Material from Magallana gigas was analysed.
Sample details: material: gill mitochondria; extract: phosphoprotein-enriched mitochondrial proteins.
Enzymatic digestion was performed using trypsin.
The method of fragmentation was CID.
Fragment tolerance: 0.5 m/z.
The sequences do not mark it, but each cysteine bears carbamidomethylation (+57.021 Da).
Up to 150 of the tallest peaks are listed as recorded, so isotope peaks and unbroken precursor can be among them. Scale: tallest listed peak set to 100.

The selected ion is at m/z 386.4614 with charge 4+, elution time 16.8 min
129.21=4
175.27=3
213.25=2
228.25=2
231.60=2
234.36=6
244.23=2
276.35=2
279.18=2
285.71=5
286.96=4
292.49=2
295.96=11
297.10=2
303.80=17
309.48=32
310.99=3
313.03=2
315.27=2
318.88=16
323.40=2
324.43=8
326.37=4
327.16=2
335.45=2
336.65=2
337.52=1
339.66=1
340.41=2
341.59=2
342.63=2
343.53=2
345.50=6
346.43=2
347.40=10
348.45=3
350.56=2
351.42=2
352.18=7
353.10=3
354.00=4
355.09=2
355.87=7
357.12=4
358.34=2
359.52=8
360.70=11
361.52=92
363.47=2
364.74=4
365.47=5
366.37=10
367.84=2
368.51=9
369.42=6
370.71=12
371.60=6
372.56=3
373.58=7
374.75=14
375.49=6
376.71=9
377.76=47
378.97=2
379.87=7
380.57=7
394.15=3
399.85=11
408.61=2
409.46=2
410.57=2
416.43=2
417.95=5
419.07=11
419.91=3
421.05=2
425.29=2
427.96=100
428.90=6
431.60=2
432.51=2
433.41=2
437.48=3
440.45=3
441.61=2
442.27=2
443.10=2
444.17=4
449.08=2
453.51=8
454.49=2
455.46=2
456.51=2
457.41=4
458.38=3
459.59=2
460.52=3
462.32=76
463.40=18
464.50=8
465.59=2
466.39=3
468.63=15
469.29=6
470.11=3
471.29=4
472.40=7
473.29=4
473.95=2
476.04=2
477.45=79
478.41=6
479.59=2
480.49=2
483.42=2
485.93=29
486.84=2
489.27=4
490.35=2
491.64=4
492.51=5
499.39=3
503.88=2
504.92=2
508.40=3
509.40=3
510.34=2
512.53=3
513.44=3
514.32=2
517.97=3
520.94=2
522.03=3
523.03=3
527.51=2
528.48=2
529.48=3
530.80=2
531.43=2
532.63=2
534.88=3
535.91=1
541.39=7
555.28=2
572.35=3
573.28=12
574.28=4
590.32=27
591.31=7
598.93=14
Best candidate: QRKPESQVQDLSK
Confidence: 98%
Mass error: +0.2 ppm | Share of listed intensity explained: 44% | Bond coverage: 4 of 12 | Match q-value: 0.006 | Protein match: Tumor necrosis factor ligand superfamily member (F1BX62) | Position in protein: 84-96 | Organism: Magallana gigas | Order taken from the database: Q1-Q7, L11-K13
Annotation: 347.40 = y3, 462.32 = y4, 590.32 = y5, 295.96 = y5^2, 427.96 = b7^2, 477.45 = b8^2, 318.88 = b8^3, 361.52 = b9^3, 598.93 = b10^2, 399.85 = b10^3, 573.28 = y5-17, 463.40 = y4 M+1, 574.28 = y5-17 M+1, 591.31 = y5 M+1